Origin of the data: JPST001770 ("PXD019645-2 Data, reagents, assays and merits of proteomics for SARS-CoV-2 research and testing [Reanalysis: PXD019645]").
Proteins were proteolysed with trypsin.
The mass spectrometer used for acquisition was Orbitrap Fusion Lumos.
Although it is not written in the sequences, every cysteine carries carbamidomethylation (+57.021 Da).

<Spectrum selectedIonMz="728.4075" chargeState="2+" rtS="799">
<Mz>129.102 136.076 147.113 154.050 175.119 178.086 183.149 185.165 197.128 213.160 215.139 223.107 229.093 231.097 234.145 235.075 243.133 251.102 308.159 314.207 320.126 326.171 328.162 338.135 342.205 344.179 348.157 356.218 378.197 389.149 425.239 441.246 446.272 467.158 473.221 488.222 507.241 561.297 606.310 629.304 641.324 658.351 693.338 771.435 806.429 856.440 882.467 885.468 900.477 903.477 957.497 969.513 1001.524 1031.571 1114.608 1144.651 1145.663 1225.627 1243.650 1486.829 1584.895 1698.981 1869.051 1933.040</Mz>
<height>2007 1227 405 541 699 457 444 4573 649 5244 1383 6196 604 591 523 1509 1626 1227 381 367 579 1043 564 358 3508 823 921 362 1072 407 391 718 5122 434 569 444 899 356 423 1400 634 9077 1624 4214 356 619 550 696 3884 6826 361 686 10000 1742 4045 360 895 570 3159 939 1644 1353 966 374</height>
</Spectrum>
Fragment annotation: 175.119 = y1; 185.165 = a2; 197.128 = int. IT-H2O; 213.160 = b2; 215.139 = int. IT; 231.097 = int. TE; 243.133 = int. LE; 314.207 = a3; 326.171 = int. LPD; 342.205 = b3; 344.179 = int. EIT; 356.218 = int. LEI; 446.272 = y4; 473.221 = int. EITE; 561.297 = y5; 641.324 = y6-NH3; 658.351 = y6; 771.435 = y7; 882.467 = y8-H2O; 900.477 = y8; 1001.524 = y9; 1114.608 = y10; 1243.650 = y11
Best match: VLEITELPDGITR - confident
Monoisotopic mass: 1454.7981 Da
Precursor error: +1.6 ppm
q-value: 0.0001